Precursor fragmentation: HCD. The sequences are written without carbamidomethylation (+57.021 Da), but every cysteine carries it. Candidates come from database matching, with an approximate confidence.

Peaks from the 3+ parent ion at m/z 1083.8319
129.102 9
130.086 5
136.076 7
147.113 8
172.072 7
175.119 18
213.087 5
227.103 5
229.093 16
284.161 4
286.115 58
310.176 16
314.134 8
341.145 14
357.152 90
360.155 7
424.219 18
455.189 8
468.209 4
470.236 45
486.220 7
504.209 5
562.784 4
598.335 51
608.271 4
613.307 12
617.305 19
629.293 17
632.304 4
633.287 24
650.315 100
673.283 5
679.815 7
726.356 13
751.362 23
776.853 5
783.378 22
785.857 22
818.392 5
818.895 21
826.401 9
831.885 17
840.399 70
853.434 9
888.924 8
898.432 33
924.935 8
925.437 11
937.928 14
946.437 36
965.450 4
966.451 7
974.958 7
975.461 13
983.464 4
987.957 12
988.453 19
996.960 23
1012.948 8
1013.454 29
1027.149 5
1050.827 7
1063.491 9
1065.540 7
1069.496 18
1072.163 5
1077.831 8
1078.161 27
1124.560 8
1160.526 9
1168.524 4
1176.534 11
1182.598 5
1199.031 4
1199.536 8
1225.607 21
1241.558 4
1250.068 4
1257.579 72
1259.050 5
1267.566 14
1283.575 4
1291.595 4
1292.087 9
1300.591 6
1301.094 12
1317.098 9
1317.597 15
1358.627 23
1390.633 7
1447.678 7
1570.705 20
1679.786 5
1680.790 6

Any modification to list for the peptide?
Yes, it is modified: carbamylation on the N-terminus.

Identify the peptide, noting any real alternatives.
[Carbamyl]-GAGGALFVHRDTPENNPDTPFDFTPENYK (confidence 0.99)

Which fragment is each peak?
- 147.113: y1+
- 310.176: y2+
- 424.219: y3+
- 650.315: y5+
- 751.362: y6+
- 898.432: y7+
- 1013.454: y8+
- 1160.526: y9+
- 1257.579: y10+
- 629.293: y10++
- 1358.627: y11+
- 679.815: y11++
- 1570.705: y13+
- 785.857: y13++
- 1012.948: y17++
- 1199.031: y20++
- 1267.566: y21++
- 1317.098: y22++
- 1390.633: y23++
- 172.072: b2+
- 229.093: b3+
- 286.115: b4+
- 357.152: b5+
- 470.236: b6+
- 617.305: b7+
- 853.434: b9+
- 1124.560: b11+
- 562.784: b11++
- 1225.607: b12+
- 613.307: b12++
- 726.356: b14++
- 783.378: b15++
- 1679.786: b16+
- 840.399: b16++
- 888.924: b17++
- 946.437: b18++
- 996.960: b19++
- 1176.534: b22++
- 1250.068: b23++
- 1300.591: b24++
- 129.102: y1-H2O+
- 130.086: y1-NH3+
- 632.304: y5-H2O+
- 633.287: y5-NH3+
- 776.853: y13-H2O++
- 1259.050: y21-NH3++
- 831.885: b16-NH3++
- 937.928: b18-NH3++
- 987.957: b19-H2O++
- 988.453: b19-NH3++
- 1241.558: b23-NH3++
- 1291.595: b24-H2O++
- 1292.087: b24-NH3++
- 1077.831: parent-H2O+++
- 1078.161: parent-NH3+++
- 213.087: internal PD
- 227.103: internal PE
- 314.134: internal DTP
- 341.145: internal PEN
- 360.155: internal PFD
- 455.189: internal PENN
- 504.209: internal PENY
- 608.271: internal PFDFT
- 673.283: internal PDTPFD
- 136.076: Y immonium
- 1199.536: y20++ 13C
- 1301.094: b24++ 13C
- 1317.597: y22++ 13C
- 1680.790: b16+ 13C

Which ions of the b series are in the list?
b2, b3, b4, b5, b6, b7, b9, b11, b12, b14, b15, b16, b17, b18, b19, b22, b23 and b24.